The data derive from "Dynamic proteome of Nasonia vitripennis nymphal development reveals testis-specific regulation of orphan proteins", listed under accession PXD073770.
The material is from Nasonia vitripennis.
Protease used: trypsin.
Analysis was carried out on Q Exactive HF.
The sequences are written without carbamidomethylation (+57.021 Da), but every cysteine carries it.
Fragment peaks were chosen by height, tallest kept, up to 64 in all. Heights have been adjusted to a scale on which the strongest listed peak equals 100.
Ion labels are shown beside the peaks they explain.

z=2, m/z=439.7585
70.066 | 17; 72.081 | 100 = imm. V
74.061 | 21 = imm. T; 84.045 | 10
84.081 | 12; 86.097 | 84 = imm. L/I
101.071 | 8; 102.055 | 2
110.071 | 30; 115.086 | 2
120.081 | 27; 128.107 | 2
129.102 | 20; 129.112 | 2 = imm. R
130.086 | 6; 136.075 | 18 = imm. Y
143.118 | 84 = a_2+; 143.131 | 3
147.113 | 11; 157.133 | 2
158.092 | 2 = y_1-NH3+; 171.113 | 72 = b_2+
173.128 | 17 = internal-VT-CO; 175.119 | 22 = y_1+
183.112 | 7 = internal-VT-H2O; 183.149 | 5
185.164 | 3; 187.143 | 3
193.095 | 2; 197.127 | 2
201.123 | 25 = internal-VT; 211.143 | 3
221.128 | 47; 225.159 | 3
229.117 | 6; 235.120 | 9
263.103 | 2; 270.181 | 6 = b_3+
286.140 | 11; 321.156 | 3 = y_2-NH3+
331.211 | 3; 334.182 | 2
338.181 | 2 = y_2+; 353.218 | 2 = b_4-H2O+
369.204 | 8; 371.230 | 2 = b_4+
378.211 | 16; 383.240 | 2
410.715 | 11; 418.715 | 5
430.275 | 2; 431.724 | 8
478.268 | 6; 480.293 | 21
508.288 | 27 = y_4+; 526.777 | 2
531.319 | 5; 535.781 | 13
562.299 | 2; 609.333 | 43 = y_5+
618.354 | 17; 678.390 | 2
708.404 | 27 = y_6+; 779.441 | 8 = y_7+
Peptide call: VAVTGIYR, probability 99%
Monoisotopic mass: 877.5022 Da
Precursor error: +0.3 ppm
Source protein: DNA replication licensing factor MCM4 (A0A7M7G9M3)
Protein positions: 405-412